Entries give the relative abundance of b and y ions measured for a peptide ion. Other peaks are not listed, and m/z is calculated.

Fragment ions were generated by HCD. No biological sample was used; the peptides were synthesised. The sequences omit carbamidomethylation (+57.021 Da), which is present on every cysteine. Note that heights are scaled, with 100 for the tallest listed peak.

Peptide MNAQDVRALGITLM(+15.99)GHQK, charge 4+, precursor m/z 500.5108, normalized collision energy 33
147.113 36 "y1"
246.091 60 "b2"
275.171 29 "y2"
308.647 14 "y5²⁺"
317.128 20 "b3"
365.189 30 "y6²⁺"
412.230 23 "y3"
415.713 34 "y7²⁺"
443.714 10 "b8²⁺"
469.252 69 "y4"
480.610 14 "y13³⁺"
500.766 36 "y9²⁺"
528.766 3 "b10²⁺"
560.213 4 "b5"
561.638 4 "y15³⁺"
585.308 12 "b11²⁺"
616.287 100 "y5"
618.310 4 "b17³⁺"
670.877 5 "y12²⁺"
720.411 29 "y13²⁺"
729.371 49 "y6"
777.925 43 "y14²⁺"
830.419 71 "y7"
841.954 34 "y15²⁺"
886.420 5 "b8"
1000.524 18 "y9"
1056.526 17 "b10"

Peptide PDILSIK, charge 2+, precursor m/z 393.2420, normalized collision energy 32
147.113 65 "y1"
213.087 100 "b2"
260.197 31 "y2"
326.171 49 "b3"
347.229 60 "y3"
439.255 9 "b4"
460.313 40 "y4"
526.287 11 "b5"
573.397 38 "y5"
688.424 98 "y6"

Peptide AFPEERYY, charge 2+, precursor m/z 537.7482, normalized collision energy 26
182.081 2 "y1"
219.113 6 "b2"
428.695 100 "y6²⁺"
502.230 2 "y7²⁺"
630.288 3 "y4"
759.331 4 "y5"
856.384 27 "y6"

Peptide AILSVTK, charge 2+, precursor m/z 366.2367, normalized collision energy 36
147.113 34 "y1"
185.128 21 "b2"
248.160 100 "y2"
347.229 17 "y3"
434.261 32 "y4"
547.345 24 "y5"

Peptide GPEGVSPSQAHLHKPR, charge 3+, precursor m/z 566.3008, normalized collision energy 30
155.081 24 "b2"
175.119 2 "y1"
272.172 9 "y2"
284.124 17 "b3"
341.146 6 "b4"
400.267 6 "y3"
440.214 7 "b5"
527.246 1 "b6"
537.326 11 "y4"
585.828 58 "y10²⁺"
629.344 100 "y11²⁺"
650.410 5 "y5"
678.878 21 "y12²⁺"
707.389 81 "y13²⁺"
771.910 38 "y14²⁺"
787.469 5 "y6"
858.506 4 "y7"
1170.649 1 "y10"

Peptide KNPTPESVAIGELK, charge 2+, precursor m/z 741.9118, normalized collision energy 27
147.113 11 "y1"
243.145 37 "b2"
260.197 16 "y2"
441.246 16 "b4"
446.261 11 "y4"
521.793 16 "y10²⁺"
620.843 21 "y12²⁺"
630.382 11 "y6"
668.859 5 "b13²⁺"
677.864 42 "y13²⁺"
1042.578 68 "y10"
1143.626 5 "y11"
1223.627 11 "b12"
1240.678 100 "y12"
1354.721 11 "y13"

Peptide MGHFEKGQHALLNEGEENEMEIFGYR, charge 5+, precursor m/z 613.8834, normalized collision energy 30
175.119 9 "y1"
271.640 10 "y4²⁺"
326.128 13 "b3"
328.182 4 "y5²⁺"
338.182 6 "y2"
395.204 55 "y3"
412.870 2 "b11³⁺"
473.197 4 "b4"
488.579 7 "b13³⁺"
526.740 4 "b9²⁺"
531.593 4 "b14³⁺"
542.272 100 "y4"
550.600 3 "b15³⁺"
562.259 13 "b10²⁺"
593.614 4 "b16³⁺"
602.239 5 "b5"
618.801 23 "b11²⁺"
636.628 4 "b17³⁺"
655.356 50 "y5"
674.643 3 "b18³⁺"
675.343 21 "b12²⁺"
717.657 17 "b19³⁺"
730.334 3 "b6"
732.364 20 "b13²⁺"
784.399 50 "y6"
796.886 14 "b14²⁺"
825.396 15 "b15²⁺"
889.918 23 "b16²⁺"
915.439 17 "y7"
954.439 15 "b17²⁺"
1011.460 11 "b18²⁺"
1044.482 3 "y8"
1052.473 2 "b9"
1075.994 11 "y18²⁺"
1123.510 2 "b10"
1141.502 3 "b20²⁺"
1158.525 2 "y9"
1206.023 1 "b21²⁺"
1236.594 2 "b11"
1349.678 2 "b12"